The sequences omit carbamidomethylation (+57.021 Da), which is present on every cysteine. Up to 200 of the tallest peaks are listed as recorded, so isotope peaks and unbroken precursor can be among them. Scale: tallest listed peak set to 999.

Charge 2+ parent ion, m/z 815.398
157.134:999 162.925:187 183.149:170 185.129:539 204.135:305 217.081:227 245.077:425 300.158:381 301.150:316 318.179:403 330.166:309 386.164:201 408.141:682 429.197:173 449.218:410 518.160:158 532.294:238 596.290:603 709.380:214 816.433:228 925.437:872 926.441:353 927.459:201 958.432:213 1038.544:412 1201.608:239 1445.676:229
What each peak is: 157.134 a2 | 925.437 y8 | 408.141 internal-DEY | 596.290 y5 | 185.129 b2 | 245.077 internal-DE | 1038.544 y9 | 449.218 y4 | 318.179 y3 | 300.158 b3 | 926.441 y8 isotope | 301.150 y3-NH3 | 330.166 internal-ISE | 204.135 y2 | 1201.608 y10 | 1445.676 y12 | 709.380 y6 | 429.197 b4
Peptide: AIDEYISEIFMNGK, probability 99%
Elemental formula: C73H112N16O24S
Calculated monoisotopic mass: 1628.7756 Da
Bond coverage: 10 of 13
Order taken from the database: A1-I2, S7-E8, G13-K14

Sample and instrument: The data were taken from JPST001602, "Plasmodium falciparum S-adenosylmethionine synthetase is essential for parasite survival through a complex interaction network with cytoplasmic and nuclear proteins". Conditions of this sample: organism: Plasmodium falciparum; strain: NF54; extract: streptavidin pull-down of biotinylated proteins; method: nanoLC-MS/MS Orbitrap Exploris 480 DDA positive mode. Digestion of the proteins employed trypsin. Ions fragmented via HCD.